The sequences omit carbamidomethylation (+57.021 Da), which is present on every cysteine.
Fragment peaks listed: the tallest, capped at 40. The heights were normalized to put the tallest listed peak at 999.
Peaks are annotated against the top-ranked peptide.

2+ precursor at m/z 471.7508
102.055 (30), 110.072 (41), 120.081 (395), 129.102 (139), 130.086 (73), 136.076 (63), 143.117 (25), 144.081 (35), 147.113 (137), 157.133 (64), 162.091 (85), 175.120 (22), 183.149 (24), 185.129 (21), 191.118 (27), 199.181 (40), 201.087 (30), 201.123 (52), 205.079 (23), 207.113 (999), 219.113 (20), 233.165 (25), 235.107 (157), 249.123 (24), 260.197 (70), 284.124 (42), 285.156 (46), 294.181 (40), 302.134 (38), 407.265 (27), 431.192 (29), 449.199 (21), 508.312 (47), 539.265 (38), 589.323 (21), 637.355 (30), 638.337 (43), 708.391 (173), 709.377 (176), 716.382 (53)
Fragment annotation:
- 147.113: y1
- 260.197: y2
- 407.265: y3
- 508.312: y4
- 637.355: y5
- 708.391: y6
- 235.107: b2
- 129.102: y1-H2O
- 130.086: y1-NH3
- 207.113: a2
- 191.118: FA-CO internal
- 201.087: AE internal
- 219.113: FA internal
- 249.123: TF internal
- 284.124: AET-H2O internal
- 302.134: AET internal
- 449.199: FAET internal
- 102.055: imm(E)
- 120.081: imm(F)
Putative peptide: SFAETFLK
Conf.: firm
Mods: none
Formula: C45H67N9O13
Precursor error: +1.3 ppm
Explained intensity: 72%
Order not fixed by the main ion series: S1-F2

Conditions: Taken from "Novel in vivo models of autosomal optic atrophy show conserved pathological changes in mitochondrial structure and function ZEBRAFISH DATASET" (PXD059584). The material is from Danio rerio. The study tests how loss of Opa1, the gene behind autosomal optic atrophy, affects mitochondrial proteins in vivo, using zebrafish opa1 crispant larvae. Heads of opa1 crispant and buffer-injected control larvae at about 123 hours post fertilisation were compared by label-free proteomics. Proteolysis: trypsin. The instrument in this experiment was Q Exactive. Processing: isotope clusters collapsed and converted to charge 1; other peaks left as measured.